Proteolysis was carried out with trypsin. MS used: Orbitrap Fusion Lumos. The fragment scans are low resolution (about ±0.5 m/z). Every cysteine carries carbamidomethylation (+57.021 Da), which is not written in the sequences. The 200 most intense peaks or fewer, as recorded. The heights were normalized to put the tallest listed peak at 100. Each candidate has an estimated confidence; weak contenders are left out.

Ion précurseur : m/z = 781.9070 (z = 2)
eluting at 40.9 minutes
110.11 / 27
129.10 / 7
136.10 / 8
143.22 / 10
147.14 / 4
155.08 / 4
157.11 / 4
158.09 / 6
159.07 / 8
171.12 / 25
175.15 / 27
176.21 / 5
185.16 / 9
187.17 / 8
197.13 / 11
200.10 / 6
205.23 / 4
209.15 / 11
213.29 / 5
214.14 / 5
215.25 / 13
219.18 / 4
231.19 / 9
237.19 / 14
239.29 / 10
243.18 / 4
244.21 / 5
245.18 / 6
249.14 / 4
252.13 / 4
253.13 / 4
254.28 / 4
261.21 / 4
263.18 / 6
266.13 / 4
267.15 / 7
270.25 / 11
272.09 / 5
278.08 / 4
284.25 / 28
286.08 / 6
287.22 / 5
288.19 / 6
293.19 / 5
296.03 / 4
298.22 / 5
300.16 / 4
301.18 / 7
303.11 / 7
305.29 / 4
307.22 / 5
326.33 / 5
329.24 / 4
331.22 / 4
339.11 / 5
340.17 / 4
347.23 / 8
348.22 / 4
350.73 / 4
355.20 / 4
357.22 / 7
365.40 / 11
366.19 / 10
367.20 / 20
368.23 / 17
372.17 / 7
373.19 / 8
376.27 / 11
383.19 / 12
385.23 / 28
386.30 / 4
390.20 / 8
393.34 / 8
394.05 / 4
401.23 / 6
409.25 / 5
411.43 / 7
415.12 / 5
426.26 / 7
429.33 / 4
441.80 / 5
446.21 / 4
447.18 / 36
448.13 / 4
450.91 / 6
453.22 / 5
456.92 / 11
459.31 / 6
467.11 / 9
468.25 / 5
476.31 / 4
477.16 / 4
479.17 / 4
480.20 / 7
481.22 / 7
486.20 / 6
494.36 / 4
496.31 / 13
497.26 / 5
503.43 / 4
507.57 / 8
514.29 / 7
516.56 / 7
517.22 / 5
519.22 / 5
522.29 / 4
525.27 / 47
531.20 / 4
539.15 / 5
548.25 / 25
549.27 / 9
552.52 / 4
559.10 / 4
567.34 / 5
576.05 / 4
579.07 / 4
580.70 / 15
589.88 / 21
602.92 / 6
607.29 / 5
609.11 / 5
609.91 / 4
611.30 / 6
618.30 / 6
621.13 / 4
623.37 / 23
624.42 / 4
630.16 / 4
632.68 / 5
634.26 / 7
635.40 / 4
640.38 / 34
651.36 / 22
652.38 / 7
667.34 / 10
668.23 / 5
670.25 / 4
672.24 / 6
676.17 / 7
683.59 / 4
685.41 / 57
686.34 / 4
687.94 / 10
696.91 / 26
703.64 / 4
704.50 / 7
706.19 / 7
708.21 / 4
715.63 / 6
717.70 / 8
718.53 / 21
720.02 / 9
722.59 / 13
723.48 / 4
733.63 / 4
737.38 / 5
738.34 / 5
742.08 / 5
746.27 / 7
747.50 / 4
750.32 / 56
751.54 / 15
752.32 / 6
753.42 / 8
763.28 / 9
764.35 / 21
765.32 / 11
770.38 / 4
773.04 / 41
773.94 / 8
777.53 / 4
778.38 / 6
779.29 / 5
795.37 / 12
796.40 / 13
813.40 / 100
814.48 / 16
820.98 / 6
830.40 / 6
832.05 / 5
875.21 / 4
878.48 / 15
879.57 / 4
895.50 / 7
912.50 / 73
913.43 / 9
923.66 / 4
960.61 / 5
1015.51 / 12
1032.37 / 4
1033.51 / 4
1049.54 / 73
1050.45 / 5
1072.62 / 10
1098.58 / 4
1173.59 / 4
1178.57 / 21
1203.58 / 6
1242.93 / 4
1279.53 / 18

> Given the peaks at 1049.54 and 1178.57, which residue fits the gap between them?
The step is 129.03; glutamate (E) has residue mass 129.04 and matches it.

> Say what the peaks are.
175.15 -> y1+, 303.11 -> y2+, 390.20 -> y3+, 447.18 -> y4+, 548.25 -> y5+, 685.41 -> y6+, 813.40 -> y7+, 912.50 -> y8+, 456.92 -> y8++, 1049.54 -> y9+, 525.27 -> y9++, 1178.57 -> y10+, 589.88 -> y10++, 1279.53 -> y11+, 640.38 -> y11++, 696.91 -> y12++, 171.12 -> b2+, 284.25 -> b3+, 385.23 -> b4+, 514.29 -> b5+, 651.36 -> b6+, 750.32 -> b7+, 878.48 -> b8+, 1015.51 -> b9+, 1173.59 -> b11+, 157.11 -> y1-H2O+, 158.09 -> y1-NH3+, 372.17 -> y3-H2O+, 373.19 -> y3-NH3+, 667.34 -> y6-H2O+, 795.37 -> y7-H2O+, 796.40 -> y7-NH3+, 367.20 -> b4-H2O+, 496.31 -> b5-H2O+, 1098.58 -> b10-H2O+, 143.22 -> a2+, 357.22 -> a4+, 623.37 -> a6+, 773.04 -> parent-H2O++, 110.11 -> Imm-H, 386.30 -> b4+ isotope, 448.13 -> y4+ isotope, 497.26 -> b5-H2O+ isotope, 549.27 -> y5+ isotope, 652.38 -> b6+ isotope, 686.34 -> y6+ isotope, 814.48 -> y7+ isotope, 879.57 -> b8+ isotope, 913.43 -> y8+ isotope, 1050.45 -> y9+ isotope

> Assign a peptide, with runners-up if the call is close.
1. GLITEHVQHTGSQR, probability 0.99

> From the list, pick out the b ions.
b2, b3, b4, b5, b6, b7, b8, b9 and b11.

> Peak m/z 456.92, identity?
Identity of m/z 456.92: y8++ - the last 8 residues (VQHTGSQR), charge 2+.

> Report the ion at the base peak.
The peak at m/z 813.40 is assigned to y7+, which represents the last 7 residues (QHTGSQR), charge 1+.